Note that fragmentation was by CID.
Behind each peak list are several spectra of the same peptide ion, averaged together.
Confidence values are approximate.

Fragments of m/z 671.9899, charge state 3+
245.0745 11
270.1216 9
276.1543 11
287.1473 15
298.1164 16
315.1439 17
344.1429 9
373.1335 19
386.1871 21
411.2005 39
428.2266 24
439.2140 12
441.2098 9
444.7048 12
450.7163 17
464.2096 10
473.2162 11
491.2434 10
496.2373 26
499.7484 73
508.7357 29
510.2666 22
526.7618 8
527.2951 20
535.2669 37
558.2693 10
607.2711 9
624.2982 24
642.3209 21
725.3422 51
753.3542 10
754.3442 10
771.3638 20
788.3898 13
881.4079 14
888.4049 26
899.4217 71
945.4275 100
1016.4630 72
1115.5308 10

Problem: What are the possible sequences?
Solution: QWIVDEQVAGYTQGYEK
Certainty: 0.99

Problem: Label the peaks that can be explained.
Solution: internal DE (245.0745) | y2 (276.1543) | a2 (287.1473) | b2-NH3 (298.1164) | b2 (315.1439) | internal VDE (344.1429) | internal DEQ (373.1335) | b3-NH3 (411.2005) | b3 (428.2266) | y3 (439.2140) | y7++ (444.7048) | y8-H2O++ (464.2096) | y8++ (473.2162) | y4 (496.2373) | y9++ (508.7357) | b4-NH3 (510.2666) | b4 (527.2951) | y10++ (558.2693) | y5-NH3 (607.2711) | y5 (624.2982) | b5 (642.3209) | y6 (725.3422) | b6-H2O (753.3542) | b6-NH3 (754.3442) | b6 (771.3638) | b7-H2O (881.4079) | y7 (888.4049) | b7 (899.4217) | y8 (945.4275) | y9 (1016.4630) | y10 (1115.5308)

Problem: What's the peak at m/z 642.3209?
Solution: m/z 642.3209: b5, the first 5 residues (QWIVD), charge 1+.

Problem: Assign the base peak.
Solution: m/z 945.4275 is identified as y8, representing the last 8 residues (GYTQGYEK), charge 1+.

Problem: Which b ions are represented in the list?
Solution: b2, b3, b4, b5, b6 and b7.

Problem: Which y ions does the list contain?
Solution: y2, y3, y4, y5, y6, y7, y8, y9 and y10.